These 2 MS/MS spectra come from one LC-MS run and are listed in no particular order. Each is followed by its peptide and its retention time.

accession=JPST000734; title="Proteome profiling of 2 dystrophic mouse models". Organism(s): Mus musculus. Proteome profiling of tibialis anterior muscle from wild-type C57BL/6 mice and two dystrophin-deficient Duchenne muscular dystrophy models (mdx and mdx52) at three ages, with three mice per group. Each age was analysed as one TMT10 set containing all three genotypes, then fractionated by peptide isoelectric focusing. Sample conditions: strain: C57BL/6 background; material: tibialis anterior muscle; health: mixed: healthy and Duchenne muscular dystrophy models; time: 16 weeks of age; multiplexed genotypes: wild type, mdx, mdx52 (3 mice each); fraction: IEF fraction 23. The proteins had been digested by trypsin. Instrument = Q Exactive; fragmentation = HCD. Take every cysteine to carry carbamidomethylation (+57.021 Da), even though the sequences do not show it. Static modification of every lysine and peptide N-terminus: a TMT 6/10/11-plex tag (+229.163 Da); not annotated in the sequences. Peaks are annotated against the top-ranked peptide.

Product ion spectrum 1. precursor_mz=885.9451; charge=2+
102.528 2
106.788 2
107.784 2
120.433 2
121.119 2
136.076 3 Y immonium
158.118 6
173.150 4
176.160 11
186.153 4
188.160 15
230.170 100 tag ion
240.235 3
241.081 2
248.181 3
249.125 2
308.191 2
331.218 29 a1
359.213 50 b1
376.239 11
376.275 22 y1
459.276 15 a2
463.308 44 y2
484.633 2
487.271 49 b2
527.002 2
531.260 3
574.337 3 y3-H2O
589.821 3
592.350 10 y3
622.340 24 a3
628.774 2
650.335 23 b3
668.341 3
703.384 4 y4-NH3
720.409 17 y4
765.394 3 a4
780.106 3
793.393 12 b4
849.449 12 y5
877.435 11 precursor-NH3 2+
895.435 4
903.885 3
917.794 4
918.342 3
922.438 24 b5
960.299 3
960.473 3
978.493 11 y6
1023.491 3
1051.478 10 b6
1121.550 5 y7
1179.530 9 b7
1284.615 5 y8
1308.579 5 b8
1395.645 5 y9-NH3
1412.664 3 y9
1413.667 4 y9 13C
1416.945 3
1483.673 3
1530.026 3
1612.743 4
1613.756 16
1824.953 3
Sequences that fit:
  EQYE(me)EEQESK | high, 90%
tR = 29.5 min

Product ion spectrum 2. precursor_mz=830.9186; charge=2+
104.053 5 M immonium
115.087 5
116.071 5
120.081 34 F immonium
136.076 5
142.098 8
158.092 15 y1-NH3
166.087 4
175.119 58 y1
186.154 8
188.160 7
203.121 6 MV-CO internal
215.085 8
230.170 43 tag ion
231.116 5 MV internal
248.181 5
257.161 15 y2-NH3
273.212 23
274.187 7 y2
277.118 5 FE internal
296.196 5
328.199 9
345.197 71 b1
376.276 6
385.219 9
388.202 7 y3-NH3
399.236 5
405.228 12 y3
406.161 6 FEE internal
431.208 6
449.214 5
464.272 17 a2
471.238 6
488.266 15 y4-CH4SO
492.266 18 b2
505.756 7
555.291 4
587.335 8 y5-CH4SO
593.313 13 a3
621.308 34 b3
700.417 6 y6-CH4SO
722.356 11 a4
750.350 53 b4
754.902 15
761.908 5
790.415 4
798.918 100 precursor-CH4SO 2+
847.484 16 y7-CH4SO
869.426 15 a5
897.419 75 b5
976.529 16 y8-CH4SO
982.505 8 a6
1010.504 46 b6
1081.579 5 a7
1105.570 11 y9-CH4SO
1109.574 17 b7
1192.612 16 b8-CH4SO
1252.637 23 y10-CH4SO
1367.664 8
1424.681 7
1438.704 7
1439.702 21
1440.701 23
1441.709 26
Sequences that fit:
  DFEEFLVM(ox)MVR | very high, 98%
tR = 60.8 min